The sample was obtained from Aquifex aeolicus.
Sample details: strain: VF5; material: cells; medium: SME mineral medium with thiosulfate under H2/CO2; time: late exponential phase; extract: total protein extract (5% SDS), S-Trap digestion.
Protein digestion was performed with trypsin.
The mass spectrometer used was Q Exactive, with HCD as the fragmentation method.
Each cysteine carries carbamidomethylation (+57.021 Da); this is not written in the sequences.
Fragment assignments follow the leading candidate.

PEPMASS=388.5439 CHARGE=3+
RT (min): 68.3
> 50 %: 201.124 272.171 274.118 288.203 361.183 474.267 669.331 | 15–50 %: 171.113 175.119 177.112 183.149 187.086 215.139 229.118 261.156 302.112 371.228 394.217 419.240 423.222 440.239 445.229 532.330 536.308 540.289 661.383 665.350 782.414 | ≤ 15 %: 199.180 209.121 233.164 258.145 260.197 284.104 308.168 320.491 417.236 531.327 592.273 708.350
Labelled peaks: 175.119 y1 +R, 288.203 y2 +I, 540.289 y4 +HD, 669.331 y5 +E, 782.414 y6 +L, 440.239 y7++ +P, 171.113 b2 +GI, 592.273 int PLEHD
Candidate: GINPLEHDIR
Reliability: 99%
Runners-up: none
PTMs: none | Bond coverage: 7 of 9 | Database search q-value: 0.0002 | Protein match: Glycine--tRNA ligase alpha subunit (glyQ, O67081) | Specificity: one end was not made by the enzyme | Order not fixed by the main ion series: G1-I2, H7-D8